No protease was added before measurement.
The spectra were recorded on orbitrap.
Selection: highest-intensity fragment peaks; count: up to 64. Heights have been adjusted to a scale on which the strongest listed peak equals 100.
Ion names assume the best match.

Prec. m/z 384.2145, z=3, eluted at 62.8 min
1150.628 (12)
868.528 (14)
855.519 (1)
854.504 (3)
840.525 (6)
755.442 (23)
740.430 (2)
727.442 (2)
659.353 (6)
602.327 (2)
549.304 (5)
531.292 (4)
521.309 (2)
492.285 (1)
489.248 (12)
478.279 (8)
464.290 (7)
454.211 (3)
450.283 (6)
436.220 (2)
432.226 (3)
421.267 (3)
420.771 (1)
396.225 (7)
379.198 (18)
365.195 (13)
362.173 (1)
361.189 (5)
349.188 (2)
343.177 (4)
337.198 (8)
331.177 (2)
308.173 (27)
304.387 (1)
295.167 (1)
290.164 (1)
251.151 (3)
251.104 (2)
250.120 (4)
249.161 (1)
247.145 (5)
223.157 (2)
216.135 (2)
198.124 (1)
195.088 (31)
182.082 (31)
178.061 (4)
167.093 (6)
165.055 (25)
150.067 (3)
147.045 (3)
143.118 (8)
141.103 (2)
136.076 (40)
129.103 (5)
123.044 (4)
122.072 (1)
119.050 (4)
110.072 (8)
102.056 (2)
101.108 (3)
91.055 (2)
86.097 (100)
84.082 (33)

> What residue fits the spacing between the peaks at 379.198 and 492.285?
A residue mass of 113.084, that of leucine or isoleucine (L/I), matches the observed gap of 113.087.

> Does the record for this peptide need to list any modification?
No modification to report.

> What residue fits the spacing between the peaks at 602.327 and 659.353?
The separation is 57.026, consistent with glycine (G) at residue mass 57.021.

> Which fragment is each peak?
imm. K-NH3: 84.082
imm. L/I: 86.097
a(1): 101.108
imm. H: 110.072
imm. Y: 136.076
internal-GH-CO: 167.093
y(1): 182.082
internal-GH: 195.088
b(2)-H2O: 198.124
b(2): 216.135
internal-HI-CO: 223.157
internal-SY: 251.104
internal-HI: 251.151
y(2): 295.167
internal-LGH: 308.173
b(3)-H2O: 361.189
b(3)-NH3: 362.173
internal-GLGH: 365.195
b(3): 379.198
y(3): 432.226
a(4): 464.290
y(4): 489.248
b(4): 492.285
a(5): 521.309
b(5)-H2O: 531.292
b(5): 549.304
y(5): 602.327
y(6): 659.353
p: 1150.628

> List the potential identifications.
KSYIGLGHIY
Estimated confidence: almost certain

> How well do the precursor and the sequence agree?
Calculated m/z: 384.2134; error: +3.0 ppm.

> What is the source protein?
H(+)/Cl(-) exchange transporter 6 (CLCN6, P51797), residues 508 to 517.

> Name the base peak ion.
m/z 86.097 is imm. L/I: the immonium ion of leucine or isoleucine.

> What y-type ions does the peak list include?
y1, y2, y3, y4, y5 and y6.